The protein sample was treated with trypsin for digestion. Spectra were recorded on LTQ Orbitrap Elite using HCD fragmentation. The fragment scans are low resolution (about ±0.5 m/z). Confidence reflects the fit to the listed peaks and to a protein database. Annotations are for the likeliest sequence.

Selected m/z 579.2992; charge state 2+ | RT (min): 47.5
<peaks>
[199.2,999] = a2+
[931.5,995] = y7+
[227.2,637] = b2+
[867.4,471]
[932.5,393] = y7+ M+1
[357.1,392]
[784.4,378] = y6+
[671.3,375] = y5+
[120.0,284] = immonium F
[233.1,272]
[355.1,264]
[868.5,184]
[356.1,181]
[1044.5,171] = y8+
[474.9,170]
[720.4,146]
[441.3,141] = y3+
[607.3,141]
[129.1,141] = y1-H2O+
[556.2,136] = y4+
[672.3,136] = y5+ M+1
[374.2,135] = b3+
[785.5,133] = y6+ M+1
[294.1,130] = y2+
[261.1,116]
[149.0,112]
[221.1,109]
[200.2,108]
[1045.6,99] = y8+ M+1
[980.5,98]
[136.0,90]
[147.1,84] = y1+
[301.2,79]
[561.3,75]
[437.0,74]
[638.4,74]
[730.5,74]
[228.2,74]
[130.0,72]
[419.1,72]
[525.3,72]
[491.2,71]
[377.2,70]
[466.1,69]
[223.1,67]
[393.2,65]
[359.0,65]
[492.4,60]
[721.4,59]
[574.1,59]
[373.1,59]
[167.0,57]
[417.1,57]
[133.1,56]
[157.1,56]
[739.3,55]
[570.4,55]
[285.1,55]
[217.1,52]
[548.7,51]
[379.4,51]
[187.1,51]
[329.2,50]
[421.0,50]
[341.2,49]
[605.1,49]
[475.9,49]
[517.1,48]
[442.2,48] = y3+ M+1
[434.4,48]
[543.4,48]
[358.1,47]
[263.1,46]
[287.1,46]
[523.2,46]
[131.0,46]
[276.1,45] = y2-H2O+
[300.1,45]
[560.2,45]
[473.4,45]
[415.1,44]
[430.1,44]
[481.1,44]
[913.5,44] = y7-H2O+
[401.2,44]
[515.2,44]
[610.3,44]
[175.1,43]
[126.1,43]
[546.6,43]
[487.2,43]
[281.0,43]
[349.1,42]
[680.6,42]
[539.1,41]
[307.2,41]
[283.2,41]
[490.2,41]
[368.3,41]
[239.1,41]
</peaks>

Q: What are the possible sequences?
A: ILFIDDFM[Oxidation]K
How sure: 99%